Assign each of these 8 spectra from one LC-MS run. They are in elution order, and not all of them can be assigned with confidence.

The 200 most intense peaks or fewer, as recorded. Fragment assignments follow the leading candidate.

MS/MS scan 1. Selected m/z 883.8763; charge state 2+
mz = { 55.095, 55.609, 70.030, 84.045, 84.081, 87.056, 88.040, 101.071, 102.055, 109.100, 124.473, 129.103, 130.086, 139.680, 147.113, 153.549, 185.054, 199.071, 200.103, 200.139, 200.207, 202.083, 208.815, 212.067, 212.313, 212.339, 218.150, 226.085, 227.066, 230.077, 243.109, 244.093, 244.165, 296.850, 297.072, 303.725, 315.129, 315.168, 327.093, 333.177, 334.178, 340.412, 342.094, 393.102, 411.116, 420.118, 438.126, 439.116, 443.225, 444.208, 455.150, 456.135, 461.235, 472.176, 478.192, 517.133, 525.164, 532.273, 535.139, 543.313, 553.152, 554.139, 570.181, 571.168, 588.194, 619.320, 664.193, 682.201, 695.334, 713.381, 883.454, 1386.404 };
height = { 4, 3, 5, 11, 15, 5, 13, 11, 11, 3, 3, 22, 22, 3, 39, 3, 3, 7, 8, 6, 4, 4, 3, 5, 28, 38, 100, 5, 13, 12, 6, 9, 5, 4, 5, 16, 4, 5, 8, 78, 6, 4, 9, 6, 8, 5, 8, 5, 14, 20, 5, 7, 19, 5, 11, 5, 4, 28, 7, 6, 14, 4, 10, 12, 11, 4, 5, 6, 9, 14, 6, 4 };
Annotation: 147.113 is y1, 218.150 is y2, 333.177 is y3, 461.235 is y4, 532.273 is y5, 695.334 is y6, 588.194 is b5, 129.103 is y1-H2O, 130.086 is y1-NH3, 200.139 is y2-H2O, 315.168 is y3-H2O, 443.225 is y4-H2O, 444.208 is y4-NH3, 227.066 is b2-H2O, 342.094 is b3-H2O, 456.135 is b4-H2O, 570.181 is b5-H2O, 571.168 is b5-NH3, 102.055 is a1, 200.103 is internal-AQ, 202.083 is internal-DN-CO, 230.077 is internal-DN, 243.109 is internal-NQ, 244.093 is internal-DQ, 315.129 is internal-AQN(deam), 472.176 is internal-DNNQ, 478.192 is internal-DQYA, 84.045 is imm E-H2O, 84.081 is imm K-NH3, 87.056 is imm N, 88.040 is imm D, 101.071 is imm Q, 334.178 is y3 isotope
Ranking: {"EDDNNQLDQYAQN(deam)AK": 0.99}

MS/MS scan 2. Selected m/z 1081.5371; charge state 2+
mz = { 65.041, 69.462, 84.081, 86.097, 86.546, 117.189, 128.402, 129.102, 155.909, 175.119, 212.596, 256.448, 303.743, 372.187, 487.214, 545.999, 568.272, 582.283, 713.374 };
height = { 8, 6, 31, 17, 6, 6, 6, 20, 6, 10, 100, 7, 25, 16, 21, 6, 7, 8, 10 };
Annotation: 175.119 is y1, 372.187 is b4, 487.214 is b5, 713.374 is b7, 582.283 is b6-H2O, 84.081 is imm K-NH3, 86.097 is imm L/I
Ranking: {"KGADDLLSQPASAAFGTNQNR picked at isotope +1": 0.60}

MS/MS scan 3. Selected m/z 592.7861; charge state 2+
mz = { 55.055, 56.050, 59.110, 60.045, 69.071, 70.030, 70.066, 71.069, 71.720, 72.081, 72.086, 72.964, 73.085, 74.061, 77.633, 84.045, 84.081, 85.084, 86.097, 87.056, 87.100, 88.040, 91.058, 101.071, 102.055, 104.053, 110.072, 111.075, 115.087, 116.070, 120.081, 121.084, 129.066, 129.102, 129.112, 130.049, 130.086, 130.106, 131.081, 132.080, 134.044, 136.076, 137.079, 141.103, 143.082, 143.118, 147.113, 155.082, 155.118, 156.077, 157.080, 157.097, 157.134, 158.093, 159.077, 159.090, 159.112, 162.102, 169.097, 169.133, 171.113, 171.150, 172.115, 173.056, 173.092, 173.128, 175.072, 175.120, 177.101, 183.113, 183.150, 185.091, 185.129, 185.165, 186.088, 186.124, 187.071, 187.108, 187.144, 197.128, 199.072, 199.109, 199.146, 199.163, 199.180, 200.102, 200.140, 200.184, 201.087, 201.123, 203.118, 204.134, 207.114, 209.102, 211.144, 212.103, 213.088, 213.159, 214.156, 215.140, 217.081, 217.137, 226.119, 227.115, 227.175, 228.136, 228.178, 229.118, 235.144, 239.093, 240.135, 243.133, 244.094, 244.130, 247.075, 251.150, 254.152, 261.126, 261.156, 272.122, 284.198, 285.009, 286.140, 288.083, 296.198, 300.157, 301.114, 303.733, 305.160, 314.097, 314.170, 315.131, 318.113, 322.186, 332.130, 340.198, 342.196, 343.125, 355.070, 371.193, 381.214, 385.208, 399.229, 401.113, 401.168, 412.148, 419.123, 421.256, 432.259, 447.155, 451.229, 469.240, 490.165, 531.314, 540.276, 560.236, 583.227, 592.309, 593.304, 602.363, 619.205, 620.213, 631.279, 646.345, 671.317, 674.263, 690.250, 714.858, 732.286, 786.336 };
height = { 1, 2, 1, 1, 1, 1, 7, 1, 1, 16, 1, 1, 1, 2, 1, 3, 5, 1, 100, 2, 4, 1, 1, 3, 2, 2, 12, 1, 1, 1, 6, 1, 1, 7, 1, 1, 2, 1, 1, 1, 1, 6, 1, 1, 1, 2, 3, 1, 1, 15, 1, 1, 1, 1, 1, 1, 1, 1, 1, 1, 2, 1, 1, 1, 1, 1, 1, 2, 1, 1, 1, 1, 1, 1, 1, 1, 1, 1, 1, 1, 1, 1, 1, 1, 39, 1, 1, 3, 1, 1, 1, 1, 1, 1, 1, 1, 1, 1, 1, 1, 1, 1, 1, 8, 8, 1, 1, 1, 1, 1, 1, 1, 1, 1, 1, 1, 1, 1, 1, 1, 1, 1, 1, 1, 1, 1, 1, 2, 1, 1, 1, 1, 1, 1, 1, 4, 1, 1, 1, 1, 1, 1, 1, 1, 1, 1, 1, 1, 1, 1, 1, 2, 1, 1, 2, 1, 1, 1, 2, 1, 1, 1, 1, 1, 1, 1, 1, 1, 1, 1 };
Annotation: 156.077 is y1, 227.115 is y2, 340.198 is y3, 469.240 is y4, 540.276 is y5, 671.317 is y6, 786.336 is y7, 227.175 is b2, 284.198 is b3, 209.102 is y2-H2O, 322.186 is y3-H2O, 451.229 is y4-H2O, 381.214 is b4-H2O, 199.180 is a2, 143.118 is internal-LG-CO, 157.134 is internal-LA-CO, 171.113 is internal-LG, 173.056 is internal-GD, 173.092 is internal-AE-CO, 185.129 is internal-LA, 201.087 is internal-AE, 215.140 is internal-EL-CO, 243.133 is internal-EL, 247.075 is internal-DM, 286.140 is internal-LGD, 288.083 is internal-GDD, 314.170 is internal-AEL, 318.113 is internal-DMA, 332.130 is internal-MAE, 385.208 is internal-AELA, 401.168 is internal-LGDD, 419.123 is internal-GDDM, 447.155 is internal-DMAE, 84.045 is imm E-H2O, 86.097 is imm L/I, 88.040 is imm D, 102.055 is imm E, 104.053 is imm M, 110.072 is imm H, 87.100 is imm L/I isotope, 111.075 is imm H isotope, 157.080 is y1 isotope, 172.115 is internal-LG isotope, 200.184 is a2 isotope, 228.178 is b2 isotope
Ranking: {"LLGDDMAELAH": 0.99}

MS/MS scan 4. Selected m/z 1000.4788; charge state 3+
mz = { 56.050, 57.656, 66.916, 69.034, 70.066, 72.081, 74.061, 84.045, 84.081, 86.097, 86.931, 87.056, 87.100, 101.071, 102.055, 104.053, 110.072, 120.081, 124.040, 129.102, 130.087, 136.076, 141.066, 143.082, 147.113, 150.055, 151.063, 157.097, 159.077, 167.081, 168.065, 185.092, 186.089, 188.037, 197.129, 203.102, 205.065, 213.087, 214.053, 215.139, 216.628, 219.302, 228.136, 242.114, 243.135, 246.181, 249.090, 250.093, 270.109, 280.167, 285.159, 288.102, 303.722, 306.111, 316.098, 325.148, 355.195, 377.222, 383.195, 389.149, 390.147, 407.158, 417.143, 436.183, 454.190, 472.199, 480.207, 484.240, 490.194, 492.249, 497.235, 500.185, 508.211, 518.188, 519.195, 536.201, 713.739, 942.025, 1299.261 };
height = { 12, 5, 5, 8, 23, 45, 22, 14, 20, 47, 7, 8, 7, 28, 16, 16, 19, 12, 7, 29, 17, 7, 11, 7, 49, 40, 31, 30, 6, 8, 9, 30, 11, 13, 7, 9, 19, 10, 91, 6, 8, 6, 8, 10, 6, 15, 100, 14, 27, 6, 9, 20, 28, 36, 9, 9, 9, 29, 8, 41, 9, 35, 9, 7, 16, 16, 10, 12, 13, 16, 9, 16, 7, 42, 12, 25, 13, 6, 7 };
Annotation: 147.113 is y1, 74.061 is y1++, 246.181 is y2, 377.222 is y3, 492.249 is y4, 249.090 is b2, 306.111 is b3, 407.158 is b4, 536.201 is b5, 129.102 is y1-H2O, 130.087 is y1-NH3, 185.092 is b2-CH4SO, 242.114 is b3-CH4SO, 288.102 is b3-H2O, 389.149 is b4-H2O, 518.188 is b5-H2O, 141.066 is internal-GT-H2O, 157.097 is internal-VG, 159.077 is internal-GT, 205.065 is internal-M(ox)G, 213.087 is internal-PD, 228.136 is internal-LN, 270.109 is internal-PDG, 383.195 is internal-PDGL, 497.235 is internal-PDGLN, 70.066 is imm P, 72.081 is imm V, 84.045 is imm E-H2O, 84.081 is imm K-NH3, 86.097 is imm L/I, 87.056 is imm N, 101.071 is imm Q, 102.055 is imm E, 104.053 is imm M, 110.072 is imm H, 87.100 is imm L/I isotope, 250.093 is b2 isotope, 519.195 is b5-H2O isotope
Ranking: {"TM(ox)GTEPDGLNINDQVGSTHPEALIDMVK picked at isotope +1": 0.90}

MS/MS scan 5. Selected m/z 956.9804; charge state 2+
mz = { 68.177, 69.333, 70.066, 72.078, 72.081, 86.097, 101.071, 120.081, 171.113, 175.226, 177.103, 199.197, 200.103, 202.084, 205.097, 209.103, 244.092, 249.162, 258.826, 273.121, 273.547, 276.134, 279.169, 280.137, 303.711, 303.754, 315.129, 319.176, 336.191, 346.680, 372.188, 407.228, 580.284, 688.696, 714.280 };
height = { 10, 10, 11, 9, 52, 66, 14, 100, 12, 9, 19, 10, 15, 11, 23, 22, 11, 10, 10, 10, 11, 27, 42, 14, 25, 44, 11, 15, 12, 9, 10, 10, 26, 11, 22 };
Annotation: 279.169 is y2, 336.191 is y3, 407.228 is y4, 209.103 is b2, 280.137 is b3, 580.284 is b6, 171.113 is internal-GI, 177.103 is internal-GF-CO, 200.103 is internal-QA, 205.097 is internal-GF, 244.092 is internal-DQ, 273.121 is internal-ASN, 276.134 is internal-AGF, 315.129 is internal-DQA, 372.188 is internal-ASNV, 72.081 is imm V, 86.097 is imm L/I, 101.071 is imm Q, 120.081 is imm F
Ranking: {"AHASNVGIASNVDQAAAGFL": 0.90}

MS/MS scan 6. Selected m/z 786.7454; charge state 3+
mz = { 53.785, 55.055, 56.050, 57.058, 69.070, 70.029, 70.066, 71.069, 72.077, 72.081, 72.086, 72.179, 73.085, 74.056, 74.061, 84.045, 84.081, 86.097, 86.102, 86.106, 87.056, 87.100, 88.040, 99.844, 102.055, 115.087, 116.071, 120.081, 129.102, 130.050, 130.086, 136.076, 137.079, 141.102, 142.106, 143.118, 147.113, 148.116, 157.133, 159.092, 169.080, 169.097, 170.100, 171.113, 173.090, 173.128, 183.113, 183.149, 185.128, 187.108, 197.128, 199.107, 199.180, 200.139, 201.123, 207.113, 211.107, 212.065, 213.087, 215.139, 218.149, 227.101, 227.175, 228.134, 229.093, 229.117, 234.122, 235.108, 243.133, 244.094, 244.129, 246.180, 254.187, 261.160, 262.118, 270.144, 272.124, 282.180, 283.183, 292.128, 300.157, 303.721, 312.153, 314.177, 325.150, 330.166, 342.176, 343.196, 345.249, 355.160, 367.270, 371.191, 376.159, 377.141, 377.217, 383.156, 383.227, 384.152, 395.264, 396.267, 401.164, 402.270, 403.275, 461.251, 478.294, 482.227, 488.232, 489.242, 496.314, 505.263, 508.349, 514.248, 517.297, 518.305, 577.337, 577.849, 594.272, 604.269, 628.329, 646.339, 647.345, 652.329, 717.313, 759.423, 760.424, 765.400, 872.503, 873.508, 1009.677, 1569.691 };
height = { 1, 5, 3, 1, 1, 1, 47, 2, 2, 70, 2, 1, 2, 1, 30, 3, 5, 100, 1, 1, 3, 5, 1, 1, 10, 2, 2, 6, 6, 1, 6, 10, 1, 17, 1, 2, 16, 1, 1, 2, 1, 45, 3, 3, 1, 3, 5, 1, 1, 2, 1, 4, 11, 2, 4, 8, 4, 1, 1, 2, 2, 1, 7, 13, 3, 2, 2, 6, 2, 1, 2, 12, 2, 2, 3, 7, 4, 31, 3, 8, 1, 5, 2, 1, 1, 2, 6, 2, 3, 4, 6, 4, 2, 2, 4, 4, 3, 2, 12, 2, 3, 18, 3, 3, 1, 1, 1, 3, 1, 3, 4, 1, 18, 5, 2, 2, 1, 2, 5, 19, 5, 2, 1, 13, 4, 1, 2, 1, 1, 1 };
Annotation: 147.113 is y1, 74.061 is y1++, 246.180 is y2, 345.249 is y3, 173.128 is y3++, 402.270 is y4, 517.297 is y5, 646.339 is y6, 759.423 is y7, 872.503 is y8, 577.337 is y11++, 228.134 is b2, 342.176 is b3, 489.242 is b4, 604.269 is b5, 129.102 is y1-H2O, 130.086 is y1-NH3, 628.329 is y6-H2O, 211.107 is b2-NH3, 325.150 is b3-NH3, 200.139 is a2, 314.177 is a3, 461.251 is a4, 141.102 is internal-PA-CO, 157.133 is internal-AL-CO, 169.097 is internal-PA, 171.113 is internal-TP-CO, 183.113 is internal-VT-H2O, 185.128 is internal-AL, 199.107 is internal-TP, 199.180 is internal-LL-CO, 201.123 is internal-VT, 215.139 is internal-IE-CO, 227.175 is internal-LL, 229.093 is internal-NN, 229.117 is internal-EV, 234.122 is internal-NF-CO, 243.133 is internal-IE, 262.118 is internal-NF, 270.144 is internal-TPA, 272.124 is internal-N(deam)GV, 282.180 is internal-PAL, 312.153 is internal-TEV-H2O, 330.166 is internal-TEV, 371.191 is internal-N(deam)GVV, 376.159 is internal-NNF, 383.227 is internal-TPAL, 395.264 is internal-PALL, 401.164 is internal-EN(deam)GV, 508.349 is internal-PALLI, 70.066 is imm P, 72.081 is imm V, 84.045 is imm E-H2O, 84.081 is imm K-NH3, 86.097 is imm L/I, 87.056 is imm N, 88.040 is imm D, 102.055 is imm E, 120.081 is imm F, 71.069 is imm P isotope, 73.085 is imm V isotope, 142.106 is internal-PA-CO isotope, 148.116 is y1 isotope, 170.100 is internal-PA isotope, 283.183 is internal-PAL isotope, 396.267 is internal-PALL isotope, 403.275 is y4 isotope, 518.305 is y5 isotope, 647.345 is y6 isotope, 760.424 is y7 isotope, 873.508 is y8 isotope
Ranking: {"LNNFDNGTEVTPALLIEN(deam)GVVK": 0.99}

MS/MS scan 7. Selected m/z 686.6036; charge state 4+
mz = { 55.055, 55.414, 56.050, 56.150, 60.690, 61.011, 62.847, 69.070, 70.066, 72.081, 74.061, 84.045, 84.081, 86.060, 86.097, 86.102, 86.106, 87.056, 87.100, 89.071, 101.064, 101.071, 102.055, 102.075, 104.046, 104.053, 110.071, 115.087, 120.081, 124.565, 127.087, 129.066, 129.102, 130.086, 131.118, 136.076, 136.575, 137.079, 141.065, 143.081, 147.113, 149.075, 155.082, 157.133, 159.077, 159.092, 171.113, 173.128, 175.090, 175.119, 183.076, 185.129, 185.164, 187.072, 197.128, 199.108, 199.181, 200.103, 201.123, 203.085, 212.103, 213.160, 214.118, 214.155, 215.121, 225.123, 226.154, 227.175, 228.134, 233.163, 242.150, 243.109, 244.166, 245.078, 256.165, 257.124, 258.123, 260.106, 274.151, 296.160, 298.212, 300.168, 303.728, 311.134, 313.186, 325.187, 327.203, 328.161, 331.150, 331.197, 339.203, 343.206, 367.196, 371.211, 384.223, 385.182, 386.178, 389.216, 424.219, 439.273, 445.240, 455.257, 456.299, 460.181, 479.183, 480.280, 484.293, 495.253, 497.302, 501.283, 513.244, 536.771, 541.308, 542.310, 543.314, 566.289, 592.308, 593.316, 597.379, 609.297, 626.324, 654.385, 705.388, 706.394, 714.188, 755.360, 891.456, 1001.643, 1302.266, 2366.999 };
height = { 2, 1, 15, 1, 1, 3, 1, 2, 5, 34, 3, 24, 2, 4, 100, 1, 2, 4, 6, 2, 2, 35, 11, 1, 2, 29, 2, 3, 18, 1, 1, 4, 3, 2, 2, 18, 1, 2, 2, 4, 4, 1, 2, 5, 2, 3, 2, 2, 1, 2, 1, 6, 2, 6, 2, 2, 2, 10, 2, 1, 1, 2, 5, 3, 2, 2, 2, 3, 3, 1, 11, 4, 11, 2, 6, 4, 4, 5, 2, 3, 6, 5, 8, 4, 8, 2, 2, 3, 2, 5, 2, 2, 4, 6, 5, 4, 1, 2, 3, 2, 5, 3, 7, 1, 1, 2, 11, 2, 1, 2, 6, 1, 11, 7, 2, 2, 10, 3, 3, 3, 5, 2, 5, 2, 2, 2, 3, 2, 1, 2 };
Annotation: 147.113 is y1, 74.061 is y1++, 244.166 is y2, 331.197 is y3, 445.240 is y4, 592.308 is y5, 705.388 is y6, 891.456 is y8, 143.081 is b2, 257.124 is b3, 385.182 is b4, 513.244 is b5, 626.324 is b6, 755.360 is b7, 129.102 is y1-H2O, 130.086 is y1-NH3, 226.154 is y2-H2O, 313.186 is y3-H2O, 214.118 is y4-H2O++, 536.771 is y10-H2O++, 609.297 is b6-NH3, 115.087 is a2, 256.165 is internal-LAA, 328.161 is internal-QAQ, 384.223 is internal-AQLA, 70.066 is imm P, 84.045 is imm E-H2O, 84.081 is imm K-NH3, 86.097 is imm L/I, 87.056 is imm N, 101.071 is imm Q, 102.055 is imm E, 104.053 is imm M, 120.081 is imm F, 102.075 is imm Q isotope, 593.316 is y5 isotope, 706.394 is y6 isotope
Ranking: {"AANQQIEAMQAQLAALQAGELFNSPK picked at isotope +1": 0.98}

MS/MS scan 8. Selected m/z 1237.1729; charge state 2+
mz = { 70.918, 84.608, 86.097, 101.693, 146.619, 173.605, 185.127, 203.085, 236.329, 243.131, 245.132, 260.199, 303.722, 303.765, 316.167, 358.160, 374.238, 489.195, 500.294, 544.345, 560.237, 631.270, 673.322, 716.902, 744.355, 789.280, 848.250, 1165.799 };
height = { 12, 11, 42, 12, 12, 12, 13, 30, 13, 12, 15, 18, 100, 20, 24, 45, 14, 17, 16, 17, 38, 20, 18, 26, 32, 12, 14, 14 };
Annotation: 260.199 is y2, 374.238 is y3, 544.345 is y5, 203.085 is b2, 316.167 is b3, 560.237 is b5, 673.322 is b6, 744.355 is b7, 358.160 is internal-LED, 86.097 is imm L/I
Ranking: {"AMLEDIAILTGGTVVTDDLGLNLK picked at isotope +1": 0.90}

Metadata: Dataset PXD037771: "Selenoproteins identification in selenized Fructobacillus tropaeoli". Source species: Fructobacillus tropaeoli. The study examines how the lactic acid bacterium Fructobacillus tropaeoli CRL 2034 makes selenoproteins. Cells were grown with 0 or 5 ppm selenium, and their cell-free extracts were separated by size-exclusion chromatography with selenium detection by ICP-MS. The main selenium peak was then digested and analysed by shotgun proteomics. Recorded for this sample: strain: CRL 2034; material: cell-free extract; medium: MRSf; time: 24 h growth; extract: size-exclusion chromatography selenium peak fraction, trypsin digest. Enzyme: trypsin. Spectra from Q Exactive HF, fragmentation method HCD.